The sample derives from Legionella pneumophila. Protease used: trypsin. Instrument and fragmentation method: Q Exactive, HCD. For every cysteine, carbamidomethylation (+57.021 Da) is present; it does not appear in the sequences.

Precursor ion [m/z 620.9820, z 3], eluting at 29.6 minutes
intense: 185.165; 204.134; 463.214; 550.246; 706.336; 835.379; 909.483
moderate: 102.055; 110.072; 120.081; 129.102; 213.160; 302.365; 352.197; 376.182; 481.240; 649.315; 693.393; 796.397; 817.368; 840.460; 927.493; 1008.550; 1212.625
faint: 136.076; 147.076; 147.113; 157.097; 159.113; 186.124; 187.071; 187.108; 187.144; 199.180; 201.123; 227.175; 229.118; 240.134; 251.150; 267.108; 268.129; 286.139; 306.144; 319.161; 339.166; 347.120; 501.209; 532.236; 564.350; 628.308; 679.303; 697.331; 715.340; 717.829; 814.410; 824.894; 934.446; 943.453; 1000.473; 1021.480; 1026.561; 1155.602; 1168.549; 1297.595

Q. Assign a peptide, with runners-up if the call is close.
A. IVTLHEFSVEGVSSGDGK
Confidence: almost certain

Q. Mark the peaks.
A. 550.25: y6+ | 706.34: y8+ | 185.17: a2+ | 835.38: y9+ | 909.48: b8-H2O+ | 204.13: y2+ | 463.21: y5+ | 213.16: b2+ | 927.49: b8+ | 129.10: y1-H2O+ | 102.06: Imm-E | 817.37: y9-H2O+ | 110.07: Imm-H | 376.18: y4+ | 1008.55: b9-H2O+ | 649.32: y7+ | 1212.63: b11+ | 693.39: b6+ | 840.46: b7+ | 481.24: internal-TLHE | 120.08: Imm-F | 352.20: internal-TLH | 267.11: internal-HE | 532.24: y6-H2O+ | 717.83: y14++ | 319.16: y3+ | 824.89: y16++ | 1168.55: y12+ | 564.35: b5+ | 187.11: y2-NH3+ | 1026.56: b9+ | 229.12: internal-VE | 147.11: y1+ | 347.12: internal-SSGD | 201.12: internal-VT | 186.12: y2-H2O+ | 1021.48: y11+ | 934.45: y10+ | 1297.60: y13+ | 187.07: internal-EG | 1155.60: b10+ | 501.21: internal-HEFS | 268.13: internal-VEG-H2O | 157.10: internal-GV | 286.14: internal-VEG | 251.15: internal-LH